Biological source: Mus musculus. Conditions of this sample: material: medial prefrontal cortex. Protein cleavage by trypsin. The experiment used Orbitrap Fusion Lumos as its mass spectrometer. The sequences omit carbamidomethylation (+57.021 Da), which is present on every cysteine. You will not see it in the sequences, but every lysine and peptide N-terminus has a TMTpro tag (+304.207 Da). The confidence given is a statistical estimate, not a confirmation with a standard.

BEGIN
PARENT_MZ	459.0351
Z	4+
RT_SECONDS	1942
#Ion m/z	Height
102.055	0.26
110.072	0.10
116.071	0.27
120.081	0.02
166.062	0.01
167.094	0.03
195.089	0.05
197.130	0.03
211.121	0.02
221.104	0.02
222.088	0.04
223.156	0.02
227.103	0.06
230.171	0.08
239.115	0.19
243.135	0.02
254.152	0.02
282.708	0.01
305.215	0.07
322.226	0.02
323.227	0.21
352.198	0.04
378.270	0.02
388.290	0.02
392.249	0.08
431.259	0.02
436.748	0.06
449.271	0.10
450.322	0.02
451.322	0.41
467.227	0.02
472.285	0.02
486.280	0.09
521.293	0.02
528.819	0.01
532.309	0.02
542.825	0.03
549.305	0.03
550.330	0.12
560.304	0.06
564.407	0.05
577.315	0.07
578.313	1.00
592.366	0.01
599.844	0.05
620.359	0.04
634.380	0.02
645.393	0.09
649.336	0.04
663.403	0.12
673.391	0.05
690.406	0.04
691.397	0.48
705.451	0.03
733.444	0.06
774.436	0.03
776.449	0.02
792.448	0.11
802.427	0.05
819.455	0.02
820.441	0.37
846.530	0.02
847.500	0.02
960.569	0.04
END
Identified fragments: 451.322 [y1], 564.407 [y2], 282.708 [y2^2], 436.748 [b5^2], 486.280 [b6^2], 542.825 [b7^2], 599.844 [b8^2], 378.270 [a1], 110.072 [H immonium], 305.215 [intact tag]
Interpretation: THIDTVINALK
Match probability: 0.90
Also possible: nothing close
PTMs: only the fixed ones | Monoisotopic mass: 1832.1017 Da | Intensity explained: 16% | Bond coverage: 6 of 10 | Protein match: AP-2 complex subunit alpha-1 (Ap2a1, P17426) | Taxon: Mus musculus | Order taken from the database: T1-T5